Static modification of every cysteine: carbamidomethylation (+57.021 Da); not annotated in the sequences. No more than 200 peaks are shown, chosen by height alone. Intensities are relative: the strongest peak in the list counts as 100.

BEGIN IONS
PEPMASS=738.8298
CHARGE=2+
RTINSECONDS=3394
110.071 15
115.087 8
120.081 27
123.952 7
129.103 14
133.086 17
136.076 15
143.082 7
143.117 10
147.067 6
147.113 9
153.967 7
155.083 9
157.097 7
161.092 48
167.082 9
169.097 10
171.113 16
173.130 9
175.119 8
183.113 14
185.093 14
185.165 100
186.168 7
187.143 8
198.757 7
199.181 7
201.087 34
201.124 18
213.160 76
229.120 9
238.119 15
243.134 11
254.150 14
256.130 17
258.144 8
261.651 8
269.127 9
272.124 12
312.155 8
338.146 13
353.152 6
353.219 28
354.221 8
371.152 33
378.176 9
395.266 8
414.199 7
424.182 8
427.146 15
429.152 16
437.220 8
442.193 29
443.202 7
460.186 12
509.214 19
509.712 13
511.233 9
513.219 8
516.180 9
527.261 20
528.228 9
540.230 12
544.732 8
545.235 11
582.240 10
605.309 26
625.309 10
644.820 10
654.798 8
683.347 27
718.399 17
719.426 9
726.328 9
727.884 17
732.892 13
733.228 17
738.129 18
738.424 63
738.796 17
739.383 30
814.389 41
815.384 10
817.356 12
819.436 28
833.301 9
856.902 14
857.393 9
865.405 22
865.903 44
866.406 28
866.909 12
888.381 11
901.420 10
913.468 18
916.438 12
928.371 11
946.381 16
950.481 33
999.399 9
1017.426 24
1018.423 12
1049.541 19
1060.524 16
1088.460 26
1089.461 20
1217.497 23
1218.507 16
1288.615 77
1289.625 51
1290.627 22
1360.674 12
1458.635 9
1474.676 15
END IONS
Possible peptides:
  EAEDLDCLAAEVAA [probable]
Calculated mass: 1475.6450 Da
Explained intensity: 15%
Cleavages seen: 7 of 13
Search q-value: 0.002
Neutral mass: 1475.645 Da
Ions assigned:
143.082: y2-H2O
161.092: y2
201.087: b2
427.146: b4-H2O
540.230: b5-H2O
833.301: b7
901.420: y9-H2O
928.371: b8-H2O
946.381: b8
999.399: b9-H2O
1017.426: b9
1018.423: b9 M+1
1088.460: b10
1089.461: b10 M+1
1217.497: b11
1218.507: b11 M+1

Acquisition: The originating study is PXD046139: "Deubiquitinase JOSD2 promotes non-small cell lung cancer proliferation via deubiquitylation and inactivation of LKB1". The sample comes from Homo sapiens. Sample details: material: cell lysate affinity pull-down. The protein sample was treated with trypsin for digestion. MS instrument: Q Exactive Plus | fragmentation: HCD.